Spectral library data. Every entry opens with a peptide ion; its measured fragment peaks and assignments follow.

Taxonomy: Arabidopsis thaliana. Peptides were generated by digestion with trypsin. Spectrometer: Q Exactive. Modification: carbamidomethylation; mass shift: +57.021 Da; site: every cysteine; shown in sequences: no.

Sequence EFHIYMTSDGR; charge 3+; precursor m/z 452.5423
(120.082, 310) = immonium F
(129.102, 39)
(136.077, 396) = immonium Y
(136.088, 34)
(146.065, 67)
(158.093, 105) = y1-NH3
(171.078, 22)
(175.120, 152) = y1
(215.115, 41) = y2-NH3
(219.114, 28)
(223.156, 98) = HI-CO internal
(230.614, 28)
(232.142, 1000) = y2
(249.125, 45) = a2
(251.152, 76) = HI internal
(262.150, 39)
(285.135, 35) = FH internal
(322.666, 92)
(347.168, 285) = y3
(368.170, 38)
(375.239, 31)
(396.168, 502) = b3-H2O
(396.218, 30)
(398.221, 27) = FHI internal
(414.178, 402) = b3
(434.202, 488) = y4
(437.724, 24)
(446.273, 66)
(481.259, 146)
(491.228, 31)
(499.224, 33)
(509.254, 365) = b4-H2O
(517.238, 40) = y5-H2O
(517.310, 50)
(527.264, 162) = b4
(535.250, 551) = y5
(535.332, 38)
(604.343, 131)
(642.366, 24)
(644.328, 71)
(648.276, 76) = y6-H2O
(662.333, 34) = a5
(666.292, 43) = y6
(672.317, 226) = b5-H2O
(690.325, 154) = b5
(715.377, 29)
(733.384, 105)
(737.378, 102)
(793.744, 23)
(811.348, 29) = y7-H2O
Estimated confidence: 0.99

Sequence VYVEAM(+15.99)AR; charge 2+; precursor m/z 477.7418
(120.082, 216)
(129.103, 857)
(130.087, 364)
(136.077, 1000) = immonium Y
(143.119, 223)
(145.062, 66)
(147.114, 583)
(155.082, 118)
(167.082, 162)
(171.113, 75)
(173.129, 131)
(175.120, 302) = y1
(183.078, 160)
(191.120, 68)
(195.077, 302)
(200.140, 81)
(201.124, 95)
(212.105, 73)
(215.140, 152)
(217.083, 132)
(219.115, 64)
(223.156, 78)
(226.120, 247)
(228.137, 78)
(235.145, 844) = a2
(243.148, 125)
(246.184, 118)
(251.152, 150)
(260.087, 79)
(260.198, 225)
(261.201, 235)
(263.140, 323) = b2
(317.110, 94)
(327.132, 73)
(335.705, 473)
(365.194, 191)
(384.190, 78)
(400.230, 233) = y4-CH4SO
(450.285, 86)
(464.232, 161) = y4
(465.242, 93)
(499.182, 124)
(529.277, 361) = y5-CH4SO
(568.362, 136)
(593.274, 344) = y5
(594.286, 146)
(601.327, 63)
(628.346, 774) = y6-CH4SO
(639.397, 279)
(640.409, 85)
(654.314, 65)
(674.373, 117)
(675.372, 121)
(676.386, 156)
(682.442, 169)
(692.343, 457) = y6
(693.336, 140)
(710.435, 477)
(725.344, 214)
(729.429, 66)
(781.508, 252)
(791.411, 180) = y7-CH4SO
(809.510, 152)
(855.410, 102) = y7
Estimated confidence: 0.99